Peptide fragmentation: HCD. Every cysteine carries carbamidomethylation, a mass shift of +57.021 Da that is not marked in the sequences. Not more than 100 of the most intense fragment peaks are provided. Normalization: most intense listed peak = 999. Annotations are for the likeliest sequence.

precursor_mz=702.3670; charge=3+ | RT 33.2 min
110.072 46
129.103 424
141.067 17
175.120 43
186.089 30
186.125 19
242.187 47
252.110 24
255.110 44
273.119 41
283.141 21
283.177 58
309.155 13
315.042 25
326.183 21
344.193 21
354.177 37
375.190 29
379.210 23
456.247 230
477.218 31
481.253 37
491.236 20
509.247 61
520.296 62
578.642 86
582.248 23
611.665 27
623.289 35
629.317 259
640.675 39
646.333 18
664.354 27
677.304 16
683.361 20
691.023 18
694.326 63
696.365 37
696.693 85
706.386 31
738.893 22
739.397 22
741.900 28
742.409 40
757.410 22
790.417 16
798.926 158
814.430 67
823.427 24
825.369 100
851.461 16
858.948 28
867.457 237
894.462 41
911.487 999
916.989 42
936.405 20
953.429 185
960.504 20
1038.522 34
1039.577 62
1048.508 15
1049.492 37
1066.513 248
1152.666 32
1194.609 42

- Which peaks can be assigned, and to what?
  175.12  y1 +R
629.32  y5
757.41  y6 +K
379.21  y6^2
814.43  y7 +G
911.49  y8 +P
456.25  y8^2
1039.58  y9 +K
520.30  y9^2
1152.67  y10 +L
706.39  y12^2 +MQ
741.90  y13^2 +A
798.93  y14^2 +N
867.46  y15^2 +H
916.99  y16^2 +V
960.50  y17^2 +S
640.68  y17^3
664.35  y18^3 +A
683.36  y19^3 +G
186.09  b3 +GGA
273.12  b4 +S
509.25  b6 +VH
623.29  b7 +N
694.33  b8 +A
825.37  b9 +M
953.43  b10 +Q
477.22  b10^2
1066.51  b11 +L
1194.61  b12 +K
646.33  b13^2 +P
738.89  b15^2 +GK
894.46  y8-NH3
790.42  y14-NH3^2
858.95  y15-NH3^2
255.11  b4-H2O
354.18  b5-H2O
491.24  b6-H2O
677.30  b8-NH3
936.41  b10-NH3
1048.51  b11-H2O
1049.49  b11-NH3
481.25  a6
1038.52  a11
696.37  p-H2O^3
696.69  p-NH3^3
186.13  internal-GK
242.19  internal-LK
252.11  internal-HN
283.18  internal-KPG
110.07  immonium H
739.40  b15^2+i

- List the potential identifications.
  * GGASVHNAMQLKPGKPNGWR 99%